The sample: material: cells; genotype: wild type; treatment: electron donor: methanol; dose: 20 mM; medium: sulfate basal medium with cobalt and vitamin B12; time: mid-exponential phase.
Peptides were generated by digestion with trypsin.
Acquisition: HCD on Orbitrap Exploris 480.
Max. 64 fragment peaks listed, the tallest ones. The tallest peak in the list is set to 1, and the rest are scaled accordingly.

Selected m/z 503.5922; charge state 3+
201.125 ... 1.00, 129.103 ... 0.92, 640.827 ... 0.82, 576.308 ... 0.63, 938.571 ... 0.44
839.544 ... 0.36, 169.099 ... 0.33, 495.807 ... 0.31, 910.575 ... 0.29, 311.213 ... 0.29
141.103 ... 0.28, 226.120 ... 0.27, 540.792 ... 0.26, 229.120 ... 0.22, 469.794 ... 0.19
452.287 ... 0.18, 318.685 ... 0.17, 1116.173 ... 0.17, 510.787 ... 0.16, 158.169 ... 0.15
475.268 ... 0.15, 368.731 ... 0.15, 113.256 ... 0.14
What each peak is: 318.685 [y5++], 475.268 [y8++], 540.792 [y9++], 576.308 [y10++], 640.827 [y11++], 229.120 [b2], 201.125 [a2]
Peptide candidates:
- DLEAMIAEGTFRR [fairly confident]
Modifications: none | Molecular formula: C64H105N19O21S | Mass error: +6.3 ppm | From protein: Fis family transcriptional regulator (C3Y92_03345, A0A4P6HRF4) | Order not shown by the fragments: D1-L2, I6-E8, G9-R13